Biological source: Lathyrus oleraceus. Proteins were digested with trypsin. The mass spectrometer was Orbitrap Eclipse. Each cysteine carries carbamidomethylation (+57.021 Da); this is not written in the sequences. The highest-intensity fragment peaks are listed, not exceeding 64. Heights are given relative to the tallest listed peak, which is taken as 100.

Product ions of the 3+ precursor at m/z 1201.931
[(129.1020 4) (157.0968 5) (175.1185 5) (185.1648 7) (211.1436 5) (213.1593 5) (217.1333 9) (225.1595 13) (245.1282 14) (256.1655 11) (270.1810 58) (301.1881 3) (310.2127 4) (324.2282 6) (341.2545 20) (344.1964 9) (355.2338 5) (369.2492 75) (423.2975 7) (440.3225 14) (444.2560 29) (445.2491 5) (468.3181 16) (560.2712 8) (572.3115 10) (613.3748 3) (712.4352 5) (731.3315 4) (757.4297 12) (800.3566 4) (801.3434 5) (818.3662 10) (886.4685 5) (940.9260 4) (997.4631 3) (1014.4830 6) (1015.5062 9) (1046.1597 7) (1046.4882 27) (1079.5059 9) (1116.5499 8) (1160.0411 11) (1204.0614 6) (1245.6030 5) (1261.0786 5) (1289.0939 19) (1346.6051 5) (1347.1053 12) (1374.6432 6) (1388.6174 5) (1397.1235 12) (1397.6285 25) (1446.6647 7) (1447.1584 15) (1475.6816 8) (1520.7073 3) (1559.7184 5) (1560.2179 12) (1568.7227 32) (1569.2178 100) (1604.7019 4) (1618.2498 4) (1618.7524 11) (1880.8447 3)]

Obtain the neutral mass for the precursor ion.
Computed: 3602.771 Da. Method: (m/z − 1.00728) × 3.

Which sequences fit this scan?
GVLVVPFVTDGNSPVLEFEETEETEEGKQPATR (0.99)

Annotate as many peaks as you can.
y1 at 175.1185, y4 at 444.2560, y5 at 572.3115, y7 at 757.4297, y8 at 886.4685, y9 at 1015.5062, y10 at 1116.5499, y11 at 1245.6030, y12 at 1374.6432, y13 at 1475.6816, y14 at 1604.7019, y16 at 1880.8447, y16(2+) at 940.9260, y20(2+) at 1160.0411, y23(2+) at 1289.0939, y24(2+) at 1346.6051, y25(2+) at 1397.1235, y26(2+) at 1446.6647, y28(2+) at 1568.7227, y29(2+) at 1618.2498, b2 at 157.0968, b3 at 270.1810, b4 at 369.2492, b5 at 468.3181, b7 at 712.4352, y25-NH3(2+) at 1388.6174, y28-H2O(2+) at 1559.7184, y28-NH3(2+) at 1560.2179, a2 at 129.1020, a4 at 341.2545, a5 at 440.3225, internal-VL-CO at 185.1648, internal-VL at 213.1593, internal-PF-CO at 217.1333, internal-PF at 245.1282, internal-PVL at 310.2127, internal-VPF at 344.1964, internal-PFVTD at 560.2712, y24(2+) M+1 at 1347.1053, y25(2+) M+1 at 1397.6285, y26(2+) M+1 at 1447.1584, y28(2+) M+1 at 1569.2178, y29(2+) M+1 at 1618.7524

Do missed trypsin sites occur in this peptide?
1, located after K28.

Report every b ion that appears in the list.
b2, b3, b4, b5 and b7.

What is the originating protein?
Protein LOW PSII ACCUMULATION 1, chloroplastic (KIW84_061779, A0A9D4W6R8, Pisum sativum), residues 212 to 244.

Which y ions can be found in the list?
y1, y4, y5, y7, y8, y9, y10, y11, y12, y13, y14, y16, y20, y23, y24, y25, y26, y28 and y29.